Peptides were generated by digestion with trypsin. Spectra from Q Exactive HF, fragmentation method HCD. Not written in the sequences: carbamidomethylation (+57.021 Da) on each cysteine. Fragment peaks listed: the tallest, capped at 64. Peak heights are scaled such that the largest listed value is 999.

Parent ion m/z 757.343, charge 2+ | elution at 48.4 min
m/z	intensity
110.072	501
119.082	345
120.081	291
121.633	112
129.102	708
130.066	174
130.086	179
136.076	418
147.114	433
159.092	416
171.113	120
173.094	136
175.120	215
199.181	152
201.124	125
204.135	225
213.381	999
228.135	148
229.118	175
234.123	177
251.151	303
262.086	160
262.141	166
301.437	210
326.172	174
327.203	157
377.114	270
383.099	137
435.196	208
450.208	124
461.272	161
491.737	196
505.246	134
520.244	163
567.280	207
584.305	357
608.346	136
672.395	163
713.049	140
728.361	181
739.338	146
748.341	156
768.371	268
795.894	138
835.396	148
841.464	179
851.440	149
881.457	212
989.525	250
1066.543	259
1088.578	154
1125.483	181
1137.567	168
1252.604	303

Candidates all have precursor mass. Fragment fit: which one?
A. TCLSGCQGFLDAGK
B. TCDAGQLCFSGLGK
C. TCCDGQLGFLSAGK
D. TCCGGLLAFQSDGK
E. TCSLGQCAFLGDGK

It is B, TCDAGQLCFSGLGK. b and y ions with a match: 4 for A, 11 for B, 4 for C, 4 for D and 4 for E.

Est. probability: 99%
Annotated peaks: 120.081 is F immonium; 129.102 is y1-H2O; 130.086 is y1-NH3; 147.114 is y1; 204.135 is y2; 228.135 is internal GLG; 262.086 is b2; 377.114 is b3; 461.272 is y5; 608.346 is y6; 748.341 is parent-H2O^2; 768.371 is y7; 881.457 is y8; 1066.543 is y10; 1137.567 is y11; 1252.604 is y12